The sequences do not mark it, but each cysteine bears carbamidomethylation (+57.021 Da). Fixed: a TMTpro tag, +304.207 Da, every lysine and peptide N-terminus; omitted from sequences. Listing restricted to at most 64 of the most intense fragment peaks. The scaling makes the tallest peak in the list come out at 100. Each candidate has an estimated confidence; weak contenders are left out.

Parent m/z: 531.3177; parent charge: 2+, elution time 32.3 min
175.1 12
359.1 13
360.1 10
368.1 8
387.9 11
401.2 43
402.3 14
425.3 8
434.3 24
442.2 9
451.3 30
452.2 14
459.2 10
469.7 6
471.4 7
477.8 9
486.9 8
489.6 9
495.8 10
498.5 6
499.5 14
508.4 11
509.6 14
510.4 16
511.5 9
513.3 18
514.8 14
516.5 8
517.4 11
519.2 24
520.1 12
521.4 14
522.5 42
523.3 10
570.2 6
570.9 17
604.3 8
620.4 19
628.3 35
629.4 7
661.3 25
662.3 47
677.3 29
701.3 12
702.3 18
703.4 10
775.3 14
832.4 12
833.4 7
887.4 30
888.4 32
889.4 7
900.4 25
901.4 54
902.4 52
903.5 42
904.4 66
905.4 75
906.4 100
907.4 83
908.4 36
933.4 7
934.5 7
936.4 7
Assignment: ESVGPLR
Reliability: very likely
Mods: only the fixed ones
Calculated monoisotopic mass: 1060.6201 Da
Mass error: +0.7 ppm
Bonds covered: 5 of 6
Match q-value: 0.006
Precursor neutral mass: 1060.621 Da
Annotation:
175.1 → y1
368.1 → y3-NH3
434.3 → b1
442.2 → y4
521.4 → b2
522.5 → precursor-H2O++
620.4 → b3
628.3 → y6
629.4 → y6 13C
677.3 → b4
887.4 → b6

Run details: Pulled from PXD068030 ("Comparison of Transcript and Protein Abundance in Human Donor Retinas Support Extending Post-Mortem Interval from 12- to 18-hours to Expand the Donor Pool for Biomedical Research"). Species sampled: Homo sapiens. The sample: material: retina (macular punch inferior to fovea); mixed in multiplex: post-mortem interval 12 h and 18 h, 7 donors; fraction: high pH fraction 20% acetonitrile. The enzyme used for digestion was trypsin. Mass spectrometer Orbitrap Eclipse, fragmentation CID. Expect fragment mass errors of up to 0.5 m/z.